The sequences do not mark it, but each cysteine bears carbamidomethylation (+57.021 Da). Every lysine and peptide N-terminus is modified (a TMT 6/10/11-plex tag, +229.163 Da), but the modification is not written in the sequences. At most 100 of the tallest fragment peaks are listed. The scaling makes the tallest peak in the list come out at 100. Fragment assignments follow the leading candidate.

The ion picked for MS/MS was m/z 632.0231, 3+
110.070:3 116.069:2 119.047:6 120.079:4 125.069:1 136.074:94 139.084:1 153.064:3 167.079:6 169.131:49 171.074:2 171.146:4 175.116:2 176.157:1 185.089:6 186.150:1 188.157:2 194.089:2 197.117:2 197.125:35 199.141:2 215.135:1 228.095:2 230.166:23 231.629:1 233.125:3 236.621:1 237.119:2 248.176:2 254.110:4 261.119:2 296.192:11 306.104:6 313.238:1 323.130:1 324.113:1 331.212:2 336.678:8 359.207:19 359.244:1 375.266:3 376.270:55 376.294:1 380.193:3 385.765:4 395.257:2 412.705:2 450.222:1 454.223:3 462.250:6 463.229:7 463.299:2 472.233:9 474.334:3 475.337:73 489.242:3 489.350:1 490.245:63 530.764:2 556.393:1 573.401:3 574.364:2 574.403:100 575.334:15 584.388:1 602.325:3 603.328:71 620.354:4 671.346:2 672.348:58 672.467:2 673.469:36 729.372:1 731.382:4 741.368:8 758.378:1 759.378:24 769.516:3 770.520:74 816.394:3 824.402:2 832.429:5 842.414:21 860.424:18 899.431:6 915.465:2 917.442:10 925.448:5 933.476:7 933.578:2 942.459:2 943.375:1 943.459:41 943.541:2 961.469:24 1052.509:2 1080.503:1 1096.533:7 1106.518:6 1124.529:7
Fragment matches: 574.403 -> y3; 136.074 -> imm Y; 770.520 -> y5; 475.337 -> y2; 603.328 -> b3; 490.245 -> b2; 672.348 -> b4; 376.270 -> y1; 169.131 -> int(PV-CO); 943.459 -> b7-H2O; 673.469 -> y4; 197.125 -> int(PV); 961.469 -> b7; 759.378 -> b5; 230.166 -> intact tag; 842.414 -> b6-H2O; 359.207 -> b1; 860.424 -> b6; 575.334 -> a3; 296.192 -> int(PVV); 472.233 -> b2-H2O; 741.368 -> b5-H2O; 933.476 -> a7; 1124.529 -> b8; 1096.533 -> a8; 462.250 -> a2; 1106.518 -> b8-H2O; 832.429 -> a6; 171.146 -> int(VV-CO); 385.765 -> y5++; 731.382 -> a5; 233.125 -> int(YP-CO); 331.212 -> a1; 933.578 -> y6; 261.119 -> int(YP); 395.257 -> int(PVVV); 199.141 -> int(VV); 359.244 -> y1-NH3; 556.393 -> y3-H2O
Proposed peptide: EMLS(-18.01)STTYPVVVK
ID confidence: probable
Other contenders: EMLSS(-18.01)TTYPVVVK - unlikely
Modified residues: dehydration on S4
Chemical formula: C81[13C]8H146N16[15N]2O24S
Theoretical neutral mass: 1893.0687 Da
Precursor error: -11.2 ppm
Cleavages seen: 12 of 12
Protein match: Synapsin-1 (Syn1, O88935)
Taxon: Mus musculus
Precursor neutral mass: 1893.047 Da
Order not fixed by the main ion series: none

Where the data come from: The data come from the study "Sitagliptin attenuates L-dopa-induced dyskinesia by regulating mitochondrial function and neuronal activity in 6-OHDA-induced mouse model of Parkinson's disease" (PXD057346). The biological material was derived from Mus musculus. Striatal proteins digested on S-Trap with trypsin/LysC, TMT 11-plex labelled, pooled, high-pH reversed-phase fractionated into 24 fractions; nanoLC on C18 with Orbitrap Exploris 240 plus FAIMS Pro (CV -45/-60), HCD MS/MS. The proteins had been digested by trypsin. Instrument: Orbitrap Exploris 240 (fragmentation by HCD).